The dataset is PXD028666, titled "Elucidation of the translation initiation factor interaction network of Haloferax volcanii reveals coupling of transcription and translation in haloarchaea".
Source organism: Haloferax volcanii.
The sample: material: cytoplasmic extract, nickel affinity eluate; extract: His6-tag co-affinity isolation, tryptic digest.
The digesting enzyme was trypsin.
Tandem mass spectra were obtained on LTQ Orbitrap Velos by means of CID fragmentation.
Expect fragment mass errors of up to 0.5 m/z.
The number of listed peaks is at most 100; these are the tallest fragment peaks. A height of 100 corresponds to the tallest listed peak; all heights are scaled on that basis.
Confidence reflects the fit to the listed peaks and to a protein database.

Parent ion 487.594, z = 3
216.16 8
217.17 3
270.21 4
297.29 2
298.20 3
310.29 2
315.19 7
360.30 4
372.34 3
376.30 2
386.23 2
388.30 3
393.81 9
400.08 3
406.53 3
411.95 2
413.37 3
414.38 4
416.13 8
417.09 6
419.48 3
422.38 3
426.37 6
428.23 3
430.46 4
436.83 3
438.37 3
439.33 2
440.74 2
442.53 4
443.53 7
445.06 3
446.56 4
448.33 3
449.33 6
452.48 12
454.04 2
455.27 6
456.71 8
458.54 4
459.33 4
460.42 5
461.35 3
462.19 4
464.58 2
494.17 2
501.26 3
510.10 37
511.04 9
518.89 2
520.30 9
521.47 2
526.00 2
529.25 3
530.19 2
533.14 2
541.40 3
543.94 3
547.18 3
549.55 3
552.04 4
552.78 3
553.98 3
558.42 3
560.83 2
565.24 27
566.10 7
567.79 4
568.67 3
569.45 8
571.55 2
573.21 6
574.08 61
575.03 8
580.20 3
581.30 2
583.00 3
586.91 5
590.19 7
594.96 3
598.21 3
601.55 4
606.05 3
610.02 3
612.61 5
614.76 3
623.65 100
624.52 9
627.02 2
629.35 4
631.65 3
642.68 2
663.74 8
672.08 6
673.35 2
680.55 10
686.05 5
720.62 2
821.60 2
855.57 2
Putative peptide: TNVQDALTSIKDR
Confidence: 99%
Competing matches: none found
Modified residues: none; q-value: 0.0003; From protein: Peptide chain release factor subunit 1 (prf1, A0A558GD50); Location: 69-81; Measured neutral mass: 1459.760 Da
Peaks accounted for:
216.16: b2
416.13: y11^3
452.48: y8^2
510.10: y9^2
565.24: y10-H2O^2 or y10-NH3^2
574.08: y10^2
623.65: y11^2
629.35: b6
680.55: y12^2